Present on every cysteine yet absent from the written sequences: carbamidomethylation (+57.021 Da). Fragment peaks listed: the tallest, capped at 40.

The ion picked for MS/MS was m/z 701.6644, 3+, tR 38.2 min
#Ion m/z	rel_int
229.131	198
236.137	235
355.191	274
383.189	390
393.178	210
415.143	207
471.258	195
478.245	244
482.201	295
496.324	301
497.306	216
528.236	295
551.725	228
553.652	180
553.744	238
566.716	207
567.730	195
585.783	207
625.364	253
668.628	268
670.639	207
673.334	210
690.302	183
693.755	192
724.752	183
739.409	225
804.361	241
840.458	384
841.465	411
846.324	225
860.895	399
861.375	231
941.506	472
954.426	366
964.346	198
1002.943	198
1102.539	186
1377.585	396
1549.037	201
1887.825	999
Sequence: VVANLTECDCTTNEHLVK
Conf.: 0.90
Modifications: only the fixed ones
Elemental formula: C86H143N25O32S2
Error: -2.8 ppm
Matched intensity: 34%
Bonds covered: 6 of 17
Observed mass: 2101.971 Da
Order not fixed by the main ion series: V1-L5, T6-C10, H15-K18
Ion assignments:
* 496.324 = y4
* 625.364 = y5 +E
* 739.409 = y6 +N
* 840.458 = y7 +T
* 941.506 = y8 +T
* 471.258 = y8++
* 497.306 = b5
* 1887.825 = y16-NH3
* 482.201 = TNEH internal
* 841.465 = y7 isotope

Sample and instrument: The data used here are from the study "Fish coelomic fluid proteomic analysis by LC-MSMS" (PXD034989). The proteins underwent trypsin digestion. MS instrument: timsTOF Pro.